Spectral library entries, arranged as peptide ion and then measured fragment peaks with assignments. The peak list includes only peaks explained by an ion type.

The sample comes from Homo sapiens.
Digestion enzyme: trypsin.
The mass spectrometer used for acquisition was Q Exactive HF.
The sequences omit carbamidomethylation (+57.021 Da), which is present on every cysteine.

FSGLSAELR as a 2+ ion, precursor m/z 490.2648
112.086 1 Imm-R-NH3
120.081 100 Imm-F
143.118 7 internal-GL-CO
159.076 2 internal-SA
171.113 2 internal-GL
175.119 13 y(1)
201.123 2 internal-LS
207.112 30 a(2)
235.108 11 b(2)
258.145 3 internal-SGL
274.119 18 b(3)-H2O
288.119 2 internal-SAE
288.203 12 y(2)
292.129 6 b(3)
417.243 2 y(3)
474.231 1 b(5)-H2O
488.283 8 y(4)
575.314 39 y(5)
688.396 8 y(6)
745.420 49 y(7)
832.452 40 y(8)
Est. probability: 0.99

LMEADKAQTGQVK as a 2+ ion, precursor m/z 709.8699
129.102 54 y(1)-H2O
147.112 42 y(1)
217.137 100 a(2)
245.132 57 b(2)
246.183 27 y(2)
261.091 17 internal-ME
374.173 23 b(3)
431.264 12 y(4)
523.282 14 y(10)++
532.307 18 y(5)
578.796 23 y(11)-H2O++
587.807 27 y(11)++
653.328 28 y(12)++
660.360 15 y(6)
700.868 10 precursor-H2O++
731.406 37 y(7)
859.503 26 y(8)
974.533 27 y(9)
1045.562 30 y(10)
1157.573 11 y(11)-NH3
1174.610 43 y(11)
Est. probability: 0.99

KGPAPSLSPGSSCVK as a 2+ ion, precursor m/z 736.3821
129.102 100 y(1)-H2O
133.043 35 Imm-C(cam)
147.113 53 y(1)
246.180 28 y(2)
354.214 51 b(4)
559.781 37 y(11)++
727.867 22 precursor-NH3++
734.350 68 y(7)
821.380 54 y(8)
1021.503 19 y(10)
1118.547 94 y(11)
1226.571 19 b(13)
1343.643 32 y(14)
Est. probability: 0.99

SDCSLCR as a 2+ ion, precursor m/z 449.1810
112.087 4 Imm-R-NH3
133.043 68 Imm-C(cam)
173.128 6 internal-SL-CO
175.071 39 a(2)
175.119 40 y(1)
201.122 6 internal-SL
203.066 34 b(2)
248.071 7 internal-CS
276.064 5 internal-DC
335.102 6 a(3)
335.149 33 y(2)
339.146 7 y(5)-H2O++
348.150 6 y(5)++
361.154 6 internal-CSL
363.096 5 b(3)
535.264 100 y(4)
695.295 87 y(5)
792.318 3 y(6)-H2O
810.319 13 y(6)
Est. probability: 0.99

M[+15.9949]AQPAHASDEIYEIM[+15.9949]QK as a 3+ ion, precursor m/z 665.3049
110.071 34 Imm-H
129.102 27 y(1)-H2O
136.076 100 Imm-Y
147.113 23 y(1)
155.081 8 b(2)-CH4SO
191.086 32 a(2)
219.080 20 b(2)
245.076 7 internal-DE
275.171 12 y(2)
283.141 21 b(3)-CH4SO
306.156 10 internal-PAH
347.138 22 b(3)
377.197 8 internal-PAHA
422.206 28 y(3)
471.293 14 y(4)-CH4SO
535.292 20 y(4)
579.255 9 internal-PAHASD
600.338 8 y(5)-CH4SO
723.330 13 b(7)
763.395 25 y(6)-CH4SO
824.382 14 y(14)++
827.398 41 y(6)
879.411 11 y(15)-H2O++
925.388 13 b(9)
990.430 30 b(10)-CH4SO
1054.433 26 b(10)
Est. probability: 0.99

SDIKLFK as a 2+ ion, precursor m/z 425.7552
120.081 100 Imm-F
129.102 20 y(1)-H2O
147.113 17 y(1)
203.066 4 b(2)
294.181 5 y(2)
407.266 4 y(3)
444.241 3 b(4)
535.359 4 y(4)
648.443 3 y(5)
Est. probability: 0.95